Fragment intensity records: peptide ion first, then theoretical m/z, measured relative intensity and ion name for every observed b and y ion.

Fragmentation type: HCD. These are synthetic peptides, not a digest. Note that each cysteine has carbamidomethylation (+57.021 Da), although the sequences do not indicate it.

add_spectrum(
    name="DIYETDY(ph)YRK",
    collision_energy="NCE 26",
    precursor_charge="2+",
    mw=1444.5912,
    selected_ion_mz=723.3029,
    data={147.113: (2, "y1"), 229.118: (22, "b2"), 303.214: (2, "y2"), 392.182: (14, "b3"), 463.194: (6, "y6²⁺"), 466.277: (4, "y3"), 521.224: (6, "b4"), 527.716: (8, "y7²⁺"), 609.247: (100, "y8²⁺"), 622.272: (2, "b5"), 665.789: (11, "y9²⁺"), 709.307: (10, "y4"), 824.334: (16, "y5"), 925.382: (47, "y6"), 1054.424: (25, "y7"), 1217.487: (26, "y8")}
)

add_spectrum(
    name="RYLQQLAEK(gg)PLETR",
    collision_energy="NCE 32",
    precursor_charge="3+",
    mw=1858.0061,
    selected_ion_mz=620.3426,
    data={175.119: (4, "y1"), 276.167: (14, "y2"), 281.161: (6, "b4²⁺"), 308.177: (12, "y5²⁺"), 320.172: (2, "b2"), 345.190: (7, "b5²⁺"), 401.732: (4, "b6²⁺"), 405.209: (6, "y3"), 429.246: (7, "y6²⁺"), 433.256: (8, "b3"), 493.767: (2, "y7²⁺"), 518.293: (7, "y4"), 529.285: (2, "y8²⁺"), 561.314: (18, "b4"), 615.346: (100, "y5"), 622.841: (3, "b9²⁺"), 689.373: (34, "b5"), 802.457: (17, "b6"), 857.484: (14, "y6"), 873.494: (17, "b7"), 986.527: (20, "y7"), 1002.537: (22, "b8"), 1057.564: (21, "y8"), 1170.648: (3, "y9"), 1244.675: (5, "b9")}
)

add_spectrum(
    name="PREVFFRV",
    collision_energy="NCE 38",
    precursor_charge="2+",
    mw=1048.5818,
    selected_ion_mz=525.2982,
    data={118.086: (32, "y1"), 254.161: (51, "b2"), 383.204: (27, "b3"), 466.759: (40, "b7²⁺"), 476.772: (18, "y7²⁺"), 482.272: (60, "b4"), 568.324: (49, "y4"), 629.341: (100, "b5"), 667.393: (50, "y5"), 776.409: (74, "b6"), 796.435: (88, "y6")}
)

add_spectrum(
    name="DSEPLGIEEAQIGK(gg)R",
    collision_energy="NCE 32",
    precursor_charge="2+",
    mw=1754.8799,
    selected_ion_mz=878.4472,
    data={175.119: (9, "y1"), 203.066: (7, "b2"), 332.109: (4, "b3"), 417.257: (4, "y2"), 429.162: (7, "b4"), 474.278: (33, "y3"), 542.246: (2, "b5"), 587.362: (19, "y4"), 599.267: (8, "b6"), 607.828: (3, "y10²⁺"), 664.370: (3, "y11²⁺"), 712.351: (7, "b7"), 712.896: (55, "y12²⁺"), 715.421: (19, "y5"), 786.458: (35, "y6"), 841.394: (2, "b8"), 915.501: (39, "y7"), 1044.543: (100, "y8"), 1157.627: (27, "y9"), 1214.649: (86, "y10"), 1327.733: (17, "y11"), 1424.786: (29, "y12")}
)

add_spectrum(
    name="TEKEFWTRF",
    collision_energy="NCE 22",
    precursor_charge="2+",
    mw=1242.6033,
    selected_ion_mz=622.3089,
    data={507.264: (100, "y7²⁺"), 539.769: (50, "b8²⁺"), 756.383: (50, "y5"), 885.425: (50, "y6"), 1013.520: (25, "y7")}
)

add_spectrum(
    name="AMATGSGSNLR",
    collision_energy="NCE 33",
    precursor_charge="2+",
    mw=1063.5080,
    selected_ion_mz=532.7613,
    data={175.119: (8, "y1"), 203.085: (91, "b2"), 274.122: (23, "b3"), 288.203: (3, "y2"), 375.170: (7, "b4"), 396.204: (6, "y8²⁺"), 402.246: (3, "y3"), 431.723: (2, "y9²⁺"), 489.278: (6, "y4"), 546.299: (28, "y5"), 633.331: (31, "y6"), 690.353: (100, "y7"), 791.401: (80, "y8"), 862.438: (98, "y9")}
)

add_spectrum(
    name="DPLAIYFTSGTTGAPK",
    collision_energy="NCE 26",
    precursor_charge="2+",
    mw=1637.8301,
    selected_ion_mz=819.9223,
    data={213.087: (9, "b2"), 244.166: (20, "y2"), 315.203: (3, "y3"), 326.171: (42, "b3"), 372.224: (4, "y4"), 397.208: (92, "b4"), 473.272: (4, "y5"), 510.292: (44, "b5"), 574.320: (2, "y6"), 631.341: (11, "y7"), 673.356: (20, "b6"), 718.373: (14, "y8"), 762.409: (2, "y15²⁺"), 819.421: (38, "y9"), 820.424: (17, "b7"), 921.472: (4, "b8"), 966.489: (48, "y10"), 1129.552: (100, "y11"), 1242.636: (54, "y12"), 1313.674: (27, "y13"), 1395.679: (3, "b14"), 1426.758: (3, "y14")}
)

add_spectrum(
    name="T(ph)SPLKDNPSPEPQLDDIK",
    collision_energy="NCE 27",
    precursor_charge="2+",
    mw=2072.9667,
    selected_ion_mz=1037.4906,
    data={147.113: (22, "y1"), 260.197: (97, "y2"), 375.224: (41, "y3"), 490.251: (25, "y4"), 603.335: (13, "y5"), 798.399: (38, "y14²⁺"), 828.446: (91, "y7"), 903.468: (100, "y16²⁺"), 946.984: (59, "y17²⁺"), 957.489: (15, "y8"), 1054.542: (53, "y9"), 1141.573: (14, "y10"), 1238.626: (89, "y11"), 1352.669: (43, "y12"), 1467.696: (30, "y13")}
)

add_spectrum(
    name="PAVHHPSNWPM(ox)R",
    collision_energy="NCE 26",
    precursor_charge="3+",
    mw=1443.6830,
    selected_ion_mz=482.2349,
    data={169.097: (31, "b2"), 175.119: (6, "y1"), 210.107: (6, "y3²⁺"), 268.166: (9, "b3"), 271.645: (16, "b5²⁺"), 363.688: (16, "b7²⁺"), 405.224: (34, "b4"), 419.207: (47, "y3"), 420.709: (25, "b8²⁺"), 452.211: (100, "y7²⁺"), 513.749: (12, "b9²⁺"), 520.740: (25, "y8²⁺"), 542.283: (56, "b5"), 589.270: (28, "y9²⁺"), 605.286: (16, "y4"), 638.804: (41, "y10²⁺"), 674.322: (69, "y11²⁺"), 719.329: (22, "y5"), 806.361: (19, "y6"), 840.411: (25, "b8"), 903.414: (56, "y7"), 1040.473: (6, "y8")}
)

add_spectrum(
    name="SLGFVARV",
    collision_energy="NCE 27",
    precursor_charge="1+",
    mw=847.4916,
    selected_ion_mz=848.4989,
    data={201.123: (6, "b2"), 258.145: (29, "b3"), 274.187: (10, "y2"), 345.224: (16, "y3"), 405.213: (69, "b4"), 444.293: (9, "y4"), 504.282: (43, "b5"), 575.319: (16, "b6"), 591.361: (6, "y5"), 648.383: (11, "y6"), 731.420: (100, "b7"), 761.467: (6, "y7")}
)

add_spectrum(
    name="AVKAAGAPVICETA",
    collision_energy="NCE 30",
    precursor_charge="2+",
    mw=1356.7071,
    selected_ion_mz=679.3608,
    data={171.113: (12, "b2"), 191.103: (74, "y2"), 299.208: (7, "b3"), 320.145: (15, "y3"), 333.700: (18, "b8²⁺"), 370.245: (19, "b4"), 383.235: (17, "b9²⁺"), 439.777: (15, "b10²⁺"), 441.282: (28, "b5"), 480.176: (57, "y4"), 498.303: (21, "b6"), 519.792: (9, "b11²⁺"), 569.341: (100, "b7"), 584.313: (4, "b12²⁺"), 593.260: (13, "y5"), 634.837: (9, "b13²⁺"), 666.393: (5, "b8"), 765.462: (92, "b9"), 789.381: (64, "y7"), 878.546: (92, "b10"), 988.477: (4, "y10"), 1038.576: (27, "b11"), 1167.619: (27, "b12"), 1187.609: (8, "y12")}
)

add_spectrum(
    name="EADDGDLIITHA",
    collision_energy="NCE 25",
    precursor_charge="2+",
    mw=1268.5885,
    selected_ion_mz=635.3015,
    data={201.087: (18, "b2"), 227.114: (23, "y2"), 316.114: (4, "b3"), 328.162: (38, "y3"), 431.141: (5, "b4"), 441.246: (100, "y4"), 535.262: (2, "y10²⁺"), 554.330: (54, "y5"), 570.780: (1, "y11²⁺"), 603.189: (5, "b6"), 667.414: (36, "y6"), 716.273: (6, "b7"), 782.441: (15, "y7"), 829.357: (5, "b8"), 839.462: (30, "y8"), 954.489: (16, "y9"), 1069.516: (36, "y10"), 1140.553: (2, "y11")}
)